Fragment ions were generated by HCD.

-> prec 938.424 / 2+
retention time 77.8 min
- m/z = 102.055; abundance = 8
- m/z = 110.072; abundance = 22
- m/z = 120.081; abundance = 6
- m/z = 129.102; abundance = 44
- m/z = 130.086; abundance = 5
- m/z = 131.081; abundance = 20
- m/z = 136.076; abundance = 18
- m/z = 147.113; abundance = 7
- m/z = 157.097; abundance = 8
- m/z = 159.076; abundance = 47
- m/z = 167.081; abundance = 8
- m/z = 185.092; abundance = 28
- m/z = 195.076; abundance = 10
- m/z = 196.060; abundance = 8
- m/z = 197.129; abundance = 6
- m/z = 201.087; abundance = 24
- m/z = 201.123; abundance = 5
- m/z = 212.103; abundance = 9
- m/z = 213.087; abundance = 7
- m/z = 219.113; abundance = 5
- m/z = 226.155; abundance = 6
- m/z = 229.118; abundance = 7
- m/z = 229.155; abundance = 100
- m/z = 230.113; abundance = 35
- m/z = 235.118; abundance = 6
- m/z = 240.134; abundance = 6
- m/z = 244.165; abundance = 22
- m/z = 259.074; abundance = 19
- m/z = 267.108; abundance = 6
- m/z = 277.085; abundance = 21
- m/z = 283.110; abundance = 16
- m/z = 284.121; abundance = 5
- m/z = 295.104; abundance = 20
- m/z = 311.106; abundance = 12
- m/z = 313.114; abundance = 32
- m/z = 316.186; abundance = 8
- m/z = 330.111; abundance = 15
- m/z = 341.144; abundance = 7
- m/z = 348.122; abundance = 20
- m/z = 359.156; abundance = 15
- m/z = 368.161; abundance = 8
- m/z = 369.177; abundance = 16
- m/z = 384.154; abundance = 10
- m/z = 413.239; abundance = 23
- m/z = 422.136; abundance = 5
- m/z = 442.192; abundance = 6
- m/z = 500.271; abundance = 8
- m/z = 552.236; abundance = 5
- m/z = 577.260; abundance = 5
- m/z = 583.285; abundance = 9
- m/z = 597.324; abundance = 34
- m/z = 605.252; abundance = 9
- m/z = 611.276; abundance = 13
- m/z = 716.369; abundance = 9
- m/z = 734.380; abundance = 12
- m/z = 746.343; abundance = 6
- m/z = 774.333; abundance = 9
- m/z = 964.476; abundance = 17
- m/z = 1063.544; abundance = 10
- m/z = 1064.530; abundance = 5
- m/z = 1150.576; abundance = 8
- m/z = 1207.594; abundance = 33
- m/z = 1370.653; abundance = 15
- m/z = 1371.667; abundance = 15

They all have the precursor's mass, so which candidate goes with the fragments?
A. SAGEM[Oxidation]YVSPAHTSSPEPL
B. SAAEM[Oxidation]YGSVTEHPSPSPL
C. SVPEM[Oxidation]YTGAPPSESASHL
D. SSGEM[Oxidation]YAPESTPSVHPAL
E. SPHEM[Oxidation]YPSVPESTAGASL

Final answer: B, SAAEM[Oxidation]YGSVTEHPSPSPL. b and y ions matched: 2 for A, 14 for B, 0 for C, 0 for D and 1 for E.

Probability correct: 0.99
Annotation: y2 +PL (229.155), y3 +S (316.186), y4 +P (413.239), y5 +S (500.271), y6 +P (597.324), y7 +H (734.380), y9 +TE (964.476), y10 +V (1063.544), y11 +S (1150.576), y12 +G (1207.594), y13 +Y (1370.653), b2 +SA (159.076), b3 +A (230.113), b4 +E (359.156), y7-H2O (716.369), b3-H2O (212.103), b4-H2O (341.144), b5-CH4SO (442.192), b6-CH4SO (605.252), a2 (131.081), internal-PS-CO (157.097), internal-PS-H2O (167.081), internal-PS (185.092), internal-AE (201.087), internal-VT (201.123), internal-HP (235.118), internal-EM[Oxidation]-H2O (259.074), internal-EH (267.108), internal-EM[Oxidation] (277.085), internal-M[Oxidation]Y-CO (283.110), internal-M[Oxidation]Y (311.106), internal-AEM[Oxidation]-H2O (330.111), internal-AEM[Oxidation] (348.122), internal-PSPS (369.177), imm E (102.055), imm H (110.072), imm Y (136.076), y13+i (1371.667)